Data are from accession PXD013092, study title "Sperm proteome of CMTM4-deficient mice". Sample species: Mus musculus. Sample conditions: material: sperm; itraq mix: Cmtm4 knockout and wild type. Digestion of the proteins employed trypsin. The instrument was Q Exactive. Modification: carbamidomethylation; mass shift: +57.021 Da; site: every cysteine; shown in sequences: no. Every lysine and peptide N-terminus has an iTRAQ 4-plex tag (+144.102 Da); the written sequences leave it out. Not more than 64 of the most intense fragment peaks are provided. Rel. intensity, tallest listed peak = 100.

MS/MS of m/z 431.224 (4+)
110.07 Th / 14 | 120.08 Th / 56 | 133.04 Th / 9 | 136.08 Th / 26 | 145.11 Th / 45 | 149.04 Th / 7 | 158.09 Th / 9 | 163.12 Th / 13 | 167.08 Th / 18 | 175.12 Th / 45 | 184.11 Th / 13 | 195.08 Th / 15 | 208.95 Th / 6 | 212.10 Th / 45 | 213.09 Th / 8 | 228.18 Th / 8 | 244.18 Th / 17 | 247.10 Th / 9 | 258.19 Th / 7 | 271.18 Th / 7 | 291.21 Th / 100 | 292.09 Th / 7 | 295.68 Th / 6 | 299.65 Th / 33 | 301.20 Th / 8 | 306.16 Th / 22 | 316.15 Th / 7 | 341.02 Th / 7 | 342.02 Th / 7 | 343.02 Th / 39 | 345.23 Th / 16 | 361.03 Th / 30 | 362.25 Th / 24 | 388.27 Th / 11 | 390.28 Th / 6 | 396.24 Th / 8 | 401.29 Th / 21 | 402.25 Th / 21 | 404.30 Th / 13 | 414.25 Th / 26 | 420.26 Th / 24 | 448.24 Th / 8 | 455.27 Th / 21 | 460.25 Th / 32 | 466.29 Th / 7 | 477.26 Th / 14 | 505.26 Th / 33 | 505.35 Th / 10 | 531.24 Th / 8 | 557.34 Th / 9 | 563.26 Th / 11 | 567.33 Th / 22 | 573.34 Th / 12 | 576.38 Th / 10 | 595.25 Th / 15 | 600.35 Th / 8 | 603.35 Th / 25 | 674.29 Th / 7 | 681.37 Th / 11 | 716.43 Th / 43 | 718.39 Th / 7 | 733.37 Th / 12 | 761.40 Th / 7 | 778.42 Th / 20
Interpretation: VTCIDPNPNFEK, near certain
PTMs: only the fixed ones
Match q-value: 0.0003
Precursor neutral mass: 1720.867 Da
Order not shown by the fragments: I4-D5, P6-N7
Peak assignments:
120.08 immonium F
133.04 immonium C(cam)
145.11 whole tag
244.18 b1
291.21 y1
345.23 b2
402.25 y2-H2O
420.26 y2
477.26 a3
505.26 b3
567.33 y3
681.37 y4
733.37 b5
761.40 y5-NH3
778.42 y5